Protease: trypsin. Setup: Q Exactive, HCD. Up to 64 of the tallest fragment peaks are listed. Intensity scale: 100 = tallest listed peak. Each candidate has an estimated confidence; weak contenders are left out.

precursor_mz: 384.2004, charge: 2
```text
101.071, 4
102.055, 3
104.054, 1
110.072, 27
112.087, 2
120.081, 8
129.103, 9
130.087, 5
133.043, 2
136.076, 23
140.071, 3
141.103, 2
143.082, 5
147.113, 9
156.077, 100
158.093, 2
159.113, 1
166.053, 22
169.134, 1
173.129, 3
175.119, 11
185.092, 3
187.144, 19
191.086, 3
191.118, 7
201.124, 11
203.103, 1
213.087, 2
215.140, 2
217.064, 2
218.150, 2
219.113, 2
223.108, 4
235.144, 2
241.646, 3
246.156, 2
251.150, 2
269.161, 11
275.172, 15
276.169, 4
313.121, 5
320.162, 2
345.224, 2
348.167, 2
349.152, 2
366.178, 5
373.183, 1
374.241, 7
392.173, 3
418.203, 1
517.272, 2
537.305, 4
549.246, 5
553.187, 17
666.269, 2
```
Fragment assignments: y1 +K at 147.113 | y2 +A at 218.150 | y3 +G at 275.172 | y4 +V at 374.241 | y5 +Y at 537.305 | y1-H2O at 129.103 | y1-NH3 at 130.087 | y2-NH3 at 201.124 | b2-H2O at 213.087 | a1 at 102.055 | a2 at 203.103 | internal-YVG at 320.162 | imm. Y at 136.076
Rank 1: ETYVGAK 0.99
Modifications: none
Intensity explained: 23%